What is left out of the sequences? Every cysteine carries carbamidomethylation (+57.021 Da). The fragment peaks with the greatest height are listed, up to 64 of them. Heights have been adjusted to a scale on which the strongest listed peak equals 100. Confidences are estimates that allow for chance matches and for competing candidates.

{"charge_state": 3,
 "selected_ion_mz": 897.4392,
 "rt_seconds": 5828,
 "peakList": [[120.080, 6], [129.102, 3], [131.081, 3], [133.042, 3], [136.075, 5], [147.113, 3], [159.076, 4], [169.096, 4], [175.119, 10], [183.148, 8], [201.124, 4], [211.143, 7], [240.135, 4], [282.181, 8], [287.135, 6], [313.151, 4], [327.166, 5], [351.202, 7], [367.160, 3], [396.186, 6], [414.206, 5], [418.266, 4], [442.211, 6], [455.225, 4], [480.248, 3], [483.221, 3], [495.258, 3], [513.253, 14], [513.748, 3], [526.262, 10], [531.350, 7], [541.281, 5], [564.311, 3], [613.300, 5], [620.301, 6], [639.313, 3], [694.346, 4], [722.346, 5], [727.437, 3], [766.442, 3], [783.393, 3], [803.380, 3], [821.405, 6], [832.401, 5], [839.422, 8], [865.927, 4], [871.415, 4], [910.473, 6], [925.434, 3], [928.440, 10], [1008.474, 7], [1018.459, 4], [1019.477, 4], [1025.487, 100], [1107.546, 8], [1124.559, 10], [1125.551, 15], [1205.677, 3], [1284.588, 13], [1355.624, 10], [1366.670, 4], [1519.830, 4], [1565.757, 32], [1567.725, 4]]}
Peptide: SAQPAASPSQTVPLACVPGCFFIER (99%)
Theoretical neutral mass: 2689.2992 Da | Explained intensity: 73% | Source protein: Myb family DNA-binding domain-containing protein (TGME49_321450, S8FBK3) | Location: 2643-2667 | Organism: Toxoplasma gondii | Neutral mass: 2689.296 Da
Assigned peaks:
* 120.080 = immonium F
* 131.081 = a2
* 133.042 = immonium C(cam)
* 159.076 = b2
* 169.096 = internal PA
* 175.119 = y1
* 183.148 = internal PL-CO
* 201.124 = internal TV
* 211.143 = internal PL
* 240.135 = internal PAA
* 282.181 = internal PLA
* 287.135 = b3
* 313.151 = internal PSQ
* 327.166 = internal PAAS
* 367.160 = b4-NH3
* 442.211 = internal PLAC
* 455.225 = b5
* 513.253 = y8 2+
* 526.262 = b6
* 541.281 = internal PLACV
* 564.311 = y4
* 613.300 = b7
* 694.346 = y5-NH3
* 783.393 = y13 2+
* 871.415 = y6
* 925.434 = b10
* 928.440 = y7
* 1008.474 = b11-H2O
* 1025.487 = y8
* 1107.546 = b12-H2O
* 1124.559 = y9
* 1125.551 = b12
* 1284.588 = y10
* 1355.624 = y11
* 1565.757 = y13

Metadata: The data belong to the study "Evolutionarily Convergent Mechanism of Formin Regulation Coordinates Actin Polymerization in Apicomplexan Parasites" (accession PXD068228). Sample: Toxoplasma gondii ME49. The sample: strain: ME49; extract: in-gel tryptic digest. The proteins had been digested by trypsin. These spectra were measured on Orbitrap Eclipse.